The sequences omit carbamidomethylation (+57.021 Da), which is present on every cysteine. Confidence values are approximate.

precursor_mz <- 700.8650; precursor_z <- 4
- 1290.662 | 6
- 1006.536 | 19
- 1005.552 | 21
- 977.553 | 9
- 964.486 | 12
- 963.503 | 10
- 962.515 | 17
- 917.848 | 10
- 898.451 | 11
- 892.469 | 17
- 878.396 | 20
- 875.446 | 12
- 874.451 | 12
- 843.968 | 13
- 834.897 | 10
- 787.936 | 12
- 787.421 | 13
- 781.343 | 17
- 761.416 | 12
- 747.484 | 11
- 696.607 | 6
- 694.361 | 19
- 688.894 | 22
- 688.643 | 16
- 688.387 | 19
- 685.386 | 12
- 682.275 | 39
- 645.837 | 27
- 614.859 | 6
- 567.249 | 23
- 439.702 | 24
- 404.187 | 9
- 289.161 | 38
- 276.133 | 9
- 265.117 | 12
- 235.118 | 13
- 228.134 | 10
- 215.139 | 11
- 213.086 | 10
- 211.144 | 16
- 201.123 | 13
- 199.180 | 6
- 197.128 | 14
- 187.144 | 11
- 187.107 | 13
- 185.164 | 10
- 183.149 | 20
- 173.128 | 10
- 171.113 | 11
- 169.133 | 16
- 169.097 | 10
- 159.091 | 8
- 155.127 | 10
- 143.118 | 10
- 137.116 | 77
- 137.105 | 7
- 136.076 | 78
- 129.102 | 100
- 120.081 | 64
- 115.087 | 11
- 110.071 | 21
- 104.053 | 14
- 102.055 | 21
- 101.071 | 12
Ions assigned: 289.161 = y3; 404.187 = y4; 567.249 = y5; 682.275 = y6; 781.343 = y7; 878.396 = y8; 439.702 = y8^2+; 898.451 = y16^2+; 1290.662 = y23^2+; 645.837 = y23^4+; 694.361 = b6; 892.469 = b8; 1005.552 = b9; 874.451 = b8-H2O; 875.446 = b8-NH3; 614.859 = b11-H2O^2+; 688.387 = b12-H2O^2+; 688.894 = b12-NH3^2+; 977.553 = a9; 696.607 = precursor-NH3^4+; 101.071 = immonium Q; 102.055 = immonium E; 120.081 = immonium F; 136.076 = immonium Y
Top candidate: YGIRGFPTIKIFQKGESPVDYDGGR, probable, 90%
Mods: none
Formula: C128H194N34O37
Theoretical neutral mass: 2799.4344 Da
Matched intensity: 45%
Species: Homo sapiens
Observed mass: 2799.431 Da

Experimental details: Organism(s): Homo sapiens. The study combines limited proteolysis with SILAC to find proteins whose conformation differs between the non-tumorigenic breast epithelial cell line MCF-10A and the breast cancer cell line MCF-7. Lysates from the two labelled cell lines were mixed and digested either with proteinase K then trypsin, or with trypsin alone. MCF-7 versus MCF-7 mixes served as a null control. Sample details: material: cell lysate; method: SILAC, Q Exactive; silac pair: MCF-10A vs MCF-7. For digestion, trypsin was used. Peptides were fragmented with HCD.